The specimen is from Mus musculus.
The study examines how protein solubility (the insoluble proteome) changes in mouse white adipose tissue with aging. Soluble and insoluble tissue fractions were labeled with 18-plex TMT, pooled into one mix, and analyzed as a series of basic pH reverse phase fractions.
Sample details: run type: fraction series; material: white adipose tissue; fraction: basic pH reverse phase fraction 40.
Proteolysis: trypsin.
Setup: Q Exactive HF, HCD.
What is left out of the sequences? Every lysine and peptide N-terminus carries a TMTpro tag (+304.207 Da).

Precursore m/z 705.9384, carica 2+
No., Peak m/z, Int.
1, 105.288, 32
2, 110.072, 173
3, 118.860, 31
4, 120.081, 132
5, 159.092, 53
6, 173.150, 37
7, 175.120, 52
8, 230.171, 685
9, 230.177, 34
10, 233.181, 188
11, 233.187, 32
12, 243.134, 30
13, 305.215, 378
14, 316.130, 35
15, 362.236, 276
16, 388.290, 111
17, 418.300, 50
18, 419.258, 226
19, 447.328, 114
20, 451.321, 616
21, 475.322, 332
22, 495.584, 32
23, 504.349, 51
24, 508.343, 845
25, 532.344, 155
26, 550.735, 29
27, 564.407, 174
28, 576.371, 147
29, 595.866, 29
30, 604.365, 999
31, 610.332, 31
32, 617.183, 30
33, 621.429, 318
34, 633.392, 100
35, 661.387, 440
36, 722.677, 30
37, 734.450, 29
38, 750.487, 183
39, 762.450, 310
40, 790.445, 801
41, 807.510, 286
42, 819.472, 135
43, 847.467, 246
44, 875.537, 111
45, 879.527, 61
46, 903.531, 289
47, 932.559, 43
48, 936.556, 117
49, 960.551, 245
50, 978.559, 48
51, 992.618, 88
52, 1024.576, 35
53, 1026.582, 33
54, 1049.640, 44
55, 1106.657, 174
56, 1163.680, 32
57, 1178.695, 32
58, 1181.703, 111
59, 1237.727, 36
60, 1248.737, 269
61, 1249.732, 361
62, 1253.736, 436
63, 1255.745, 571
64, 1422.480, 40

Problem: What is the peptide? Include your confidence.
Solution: GGLEWLK
Confidence: secure, 99%

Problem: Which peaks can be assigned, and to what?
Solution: 159.092 is imm W, 305.215 is intact tag, 362.236 is b1, 419.258 is b2, 451.321 is y1, 504.349 is a3, 532.344 is b3, 564.407 is y2, 633.392 is a4, 661.387 is b4, 750.487 is y3, 819.472 is a5, 847.467 is b5, 879.527 is y4, 932.559 is a6, 960.551 is b6, 992.618 is y5, 1049.640 is y6